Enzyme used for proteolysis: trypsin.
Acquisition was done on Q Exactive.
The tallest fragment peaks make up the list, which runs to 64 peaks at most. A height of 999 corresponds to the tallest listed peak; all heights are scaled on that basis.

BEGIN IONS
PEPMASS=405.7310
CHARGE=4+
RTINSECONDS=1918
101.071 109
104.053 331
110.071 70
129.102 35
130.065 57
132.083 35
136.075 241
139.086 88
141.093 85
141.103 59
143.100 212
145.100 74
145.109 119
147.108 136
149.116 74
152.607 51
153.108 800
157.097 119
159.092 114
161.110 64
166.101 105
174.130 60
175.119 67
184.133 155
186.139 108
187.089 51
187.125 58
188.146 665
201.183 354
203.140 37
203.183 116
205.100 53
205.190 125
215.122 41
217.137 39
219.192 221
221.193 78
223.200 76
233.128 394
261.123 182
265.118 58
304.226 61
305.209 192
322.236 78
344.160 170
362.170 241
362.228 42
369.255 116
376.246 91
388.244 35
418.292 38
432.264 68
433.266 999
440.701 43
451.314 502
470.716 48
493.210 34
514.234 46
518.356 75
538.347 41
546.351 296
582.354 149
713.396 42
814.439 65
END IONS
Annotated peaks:
y1	451.31
y2	582.35
y3	713.40
y4	814.44
b1	433.27
b2	546.35
a2	518.36
PYT-18 internal	344.16
PYT internal	362.17
PYTM internal	493.21
Imm-Q	101.07
Imm-M	104.05
Imm-Y	136.08
tag ion	305.21
Match: [iTRAQ8plex]-QIPYTMMK[iTRAQ8plex] - firm
Mods: an iTRAQ 8-plex tag on the N-terminus and an iTRAQ 8-plex tag on K8; Formula: C59[13C]14H122N16[15N]2O18S2; Calculated mass: 1618.9036 Da; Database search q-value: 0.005; Neutral mass: 1618.895 Da